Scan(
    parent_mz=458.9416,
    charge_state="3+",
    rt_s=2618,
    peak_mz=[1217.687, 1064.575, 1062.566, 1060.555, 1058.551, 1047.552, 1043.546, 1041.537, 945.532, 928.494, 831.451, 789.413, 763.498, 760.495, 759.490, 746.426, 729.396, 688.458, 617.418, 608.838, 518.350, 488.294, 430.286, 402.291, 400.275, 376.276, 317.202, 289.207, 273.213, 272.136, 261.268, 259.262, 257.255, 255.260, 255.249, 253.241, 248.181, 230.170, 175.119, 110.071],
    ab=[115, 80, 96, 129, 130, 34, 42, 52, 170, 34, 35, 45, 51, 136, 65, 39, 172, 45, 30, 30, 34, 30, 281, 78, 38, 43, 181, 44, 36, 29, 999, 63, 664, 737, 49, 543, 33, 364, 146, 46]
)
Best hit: [TMT6plex]-SLPSDK[TMT6plex]NR 0.98
Modifications: a TMT 6/10/11-plex tag on the N-terminus and a TMT 6/10/11-plex tag on K6
Precursor error: -0.2 ppm
Share of listed intensity explained: 25%
Bond coverage: 4 of 7
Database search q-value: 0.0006
Protein's organism: Mytilus galloprovincialis
Residues the ladder does not order: P3-D5, K6-N7
Labelled peaks: 175.119 = y1, 230.170 = intact tag, 272.136 = y2-NH3, 289.207 = a1, 317.202 = b1, 402.291 = a2, 430.286 = b2, 729.396 = b5, 831.451 = y5-NH3, 945.532 = y6

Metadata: Species sampled: Mytilus galloprovincialis. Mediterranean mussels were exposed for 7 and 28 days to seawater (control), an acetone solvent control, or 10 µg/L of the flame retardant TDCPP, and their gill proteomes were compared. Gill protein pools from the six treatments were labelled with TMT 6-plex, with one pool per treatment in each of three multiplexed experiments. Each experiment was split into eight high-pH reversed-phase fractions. Sample details: run type: fraction series; material: gills; mixed conditions: control, solvent control (acetone) and TDCPP 10 µg/L at 7 and 28 days; extract: high pH reversed-phase peptide fraction; fraction: fraction 6. Proteins were subjected to digestion with trypsin. Instrument for these spectra: LTQ Orbitrap Elite.